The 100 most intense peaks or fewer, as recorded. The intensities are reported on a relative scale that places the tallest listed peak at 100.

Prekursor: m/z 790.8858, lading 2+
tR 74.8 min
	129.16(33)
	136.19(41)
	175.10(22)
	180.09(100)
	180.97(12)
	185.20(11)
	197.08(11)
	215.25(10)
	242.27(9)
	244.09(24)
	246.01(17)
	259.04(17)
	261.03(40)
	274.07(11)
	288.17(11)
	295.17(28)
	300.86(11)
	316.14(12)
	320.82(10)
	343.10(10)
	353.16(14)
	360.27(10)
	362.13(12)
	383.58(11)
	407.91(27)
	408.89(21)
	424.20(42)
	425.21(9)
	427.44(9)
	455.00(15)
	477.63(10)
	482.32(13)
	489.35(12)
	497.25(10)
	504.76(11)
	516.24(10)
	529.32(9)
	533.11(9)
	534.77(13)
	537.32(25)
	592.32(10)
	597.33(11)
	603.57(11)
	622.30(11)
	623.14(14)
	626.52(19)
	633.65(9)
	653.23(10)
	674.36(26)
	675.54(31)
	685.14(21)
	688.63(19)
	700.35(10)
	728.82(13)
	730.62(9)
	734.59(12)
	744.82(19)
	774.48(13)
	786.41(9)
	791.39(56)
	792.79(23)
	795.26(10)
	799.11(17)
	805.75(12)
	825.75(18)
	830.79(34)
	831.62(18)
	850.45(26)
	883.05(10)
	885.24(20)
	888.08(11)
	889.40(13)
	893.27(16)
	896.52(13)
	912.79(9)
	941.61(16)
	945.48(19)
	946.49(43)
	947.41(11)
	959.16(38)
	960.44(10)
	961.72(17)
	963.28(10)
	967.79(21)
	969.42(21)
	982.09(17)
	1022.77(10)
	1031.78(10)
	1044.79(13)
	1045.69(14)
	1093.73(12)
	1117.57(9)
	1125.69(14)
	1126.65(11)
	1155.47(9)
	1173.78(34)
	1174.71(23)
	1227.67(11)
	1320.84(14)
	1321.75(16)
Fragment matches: 175.10 y1; 246.01 y2; 674.36 y6; 830.79 y8; 945.48 y9; 1173.78 y11; 1320.84 y12; 734.59 y13++; 261.03 b2; 537.32 b4; 889.40 b8-H2O; 960.44 b9-H2O; 831.62 y8 iso1; 1174.71 y11 iso1
Potential peptides:
1. IM(+15.99)FEVDGVAEDIAR - 90%
Chemical formula: C68H109N17O24S; Precursor mass error: +1.2 ppm; Intensity explained: 18%; Bonds covered: 9 of 13; Organism: Methylorubrum extorquens; Precursor neutral mass: 1579.757 Da; Order taken from the database: G7-V8, A9-I12

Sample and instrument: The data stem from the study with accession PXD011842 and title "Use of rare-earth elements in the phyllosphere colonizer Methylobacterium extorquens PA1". In terms of species, the sample is from Methylorubrum extorquens PA1. Recorded for this sample: strain: PA1; material: bacterial cells. Proteins were subjected to digestion with trypsin. Note that the data were acquired on Orbitrap Fusion with HCD fragmentation. Fragments were measured at unit resolution, so match them within 0.5 m/z.